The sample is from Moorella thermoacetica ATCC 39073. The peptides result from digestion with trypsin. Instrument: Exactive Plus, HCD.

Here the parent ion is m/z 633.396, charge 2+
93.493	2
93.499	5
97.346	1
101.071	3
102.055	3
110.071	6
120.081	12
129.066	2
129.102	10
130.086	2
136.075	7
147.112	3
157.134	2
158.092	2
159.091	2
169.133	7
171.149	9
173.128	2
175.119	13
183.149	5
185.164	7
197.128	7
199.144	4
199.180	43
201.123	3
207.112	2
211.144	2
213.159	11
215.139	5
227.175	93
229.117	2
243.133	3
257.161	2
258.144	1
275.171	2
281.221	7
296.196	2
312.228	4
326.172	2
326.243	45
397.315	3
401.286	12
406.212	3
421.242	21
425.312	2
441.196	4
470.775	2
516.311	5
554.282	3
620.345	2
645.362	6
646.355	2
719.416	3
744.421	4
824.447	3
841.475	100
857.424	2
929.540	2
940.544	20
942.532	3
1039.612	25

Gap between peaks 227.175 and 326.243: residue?
The spacing of 99.068 matches valine (V), whose residue mass is 99.068.

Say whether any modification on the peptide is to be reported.
No, nothing to report.

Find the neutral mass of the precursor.
Neutral mass: 1264.777 Da; formula: (m/z − 1.00728) × 2.

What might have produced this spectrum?
ILVVPVEDLLR [99%]

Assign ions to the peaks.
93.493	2 unassigned
93.499	5 unassigned
97.346	1 unassigned
101.071	3 unassigned
102.055	3 imm E
110.071	6 unassigned
120.081	12 unassigned
129.066	2 unassigned
129.102	10 unassigned
130.086	2 unassigned
136.075	7 unassigned
147.112	3 unassigned
157.134	2 unassigned
158.092	2 y1-NH3
159.091	2 unassigned
169.133	7 internal-VP-CO
171.149	9 internal-VV-CO
173.128	2 unassigned
175.119	13 y1
183.149	5 unassigned
185.164	7 internal-LV-CO
197.128	7 internal-VP
199.144	4 internal-VV
199.180	43 a2
201.123	3 internal-VE-CO
207.112	2 unassigned
211.144	2 unassigned
213.159	11 internal-LV
215.139	5 unassigned
227.175	93 b2
229.117	2 internal-VE
243.133	3 unassigned
257.161	2 unassigned
258.144	1 unassigned
275.171	2 unassigned
281.221	7 unassigned
296.196	2 internal-VVP
312.228	4 internal-LVV
326.172	2 internal-PVE
326.243	45 b3
397.315	3 a4
401.286	12 y3
406.212	3 unassigned
421.242	21 y7++
425.312	2 b4
441.196	4 internal-PVED
470.775	2 y8++
516.311	5 y4
554.282	3 internal-PVEDL
620.345	2 unassigned
645.362	6 unassigned
646.355	2 unassigned
719.416	3 unassigned
744.421	4 y6
824.447	3 y7-NH3
841.475	100 y7
857.424	2 unassigned
929.540	2 unassigned
940.544	20 y8
942.532	3 unassigned
1039.612	25 y9

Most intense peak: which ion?
mz=841.475; ion=y7; description=the last 7 residues (PVEDLLR), charge 1+

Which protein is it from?
Transcription-repair-coupling factor (mfd, Q2RMB9), residues 118 to 128 (not unique: other genes encoding it, 1).

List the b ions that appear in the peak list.
b2, b3 and b4.